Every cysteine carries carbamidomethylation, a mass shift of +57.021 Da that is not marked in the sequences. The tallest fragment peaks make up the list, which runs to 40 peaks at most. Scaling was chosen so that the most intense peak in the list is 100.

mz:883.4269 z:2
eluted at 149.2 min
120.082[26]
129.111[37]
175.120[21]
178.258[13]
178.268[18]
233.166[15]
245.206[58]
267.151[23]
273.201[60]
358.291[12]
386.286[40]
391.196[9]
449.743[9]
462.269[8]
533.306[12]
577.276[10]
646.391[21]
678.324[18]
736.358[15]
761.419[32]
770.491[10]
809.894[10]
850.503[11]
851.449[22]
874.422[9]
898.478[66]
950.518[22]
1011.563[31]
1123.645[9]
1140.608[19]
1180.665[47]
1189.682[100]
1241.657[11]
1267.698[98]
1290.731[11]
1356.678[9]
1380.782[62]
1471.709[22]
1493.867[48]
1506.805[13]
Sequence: FFDDTELHDLASSIR (prob. 0.99)
Modified residues: none | Calculated mass: 1764.8319 Da | Precursor error: +4.2 ppm | Cleavages seen: 12 of 14 | Source protein: Chromosome partitioning protein B (parB, Q2K2S4) | Residues: 54-68 | Taxon: Rhizobium etli | Observed mass: 1764.839 Da | Residues whose order the peaks leave open: S12-I14
Peak annotations: 175.120: y1 | 462.269: y4 | 533.306: y5 | 646.391: y6 | 761.419: y7 | 898.478: y8 | 449.743: y8²⁺ | 1011.563: y9 | 1140.608: y10 | 1241.657: y11 | 1356.678: y12 | 1471.709: y13 | 736.358: y13²⁺ | 809.894: y14²⁺ | 267.151: a2 | 874.422: parent-H2O²⁺ | 120.082: F immonium

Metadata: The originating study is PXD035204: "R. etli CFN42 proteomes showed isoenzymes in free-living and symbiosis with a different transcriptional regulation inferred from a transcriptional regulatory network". The sample derives from Rhizobium etli CFN 42. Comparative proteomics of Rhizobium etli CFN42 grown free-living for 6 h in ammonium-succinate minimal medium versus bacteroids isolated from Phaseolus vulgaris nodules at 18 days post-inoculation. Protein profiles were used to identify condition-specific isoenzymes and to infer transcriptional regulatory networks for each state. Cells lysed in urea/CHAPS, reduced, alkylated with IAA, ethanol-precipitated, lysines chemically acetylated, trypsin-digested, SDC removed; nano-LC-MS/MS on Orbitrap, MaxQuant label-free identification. The enzyme used for digestion was trypsin. Setup: LTQ, HCD.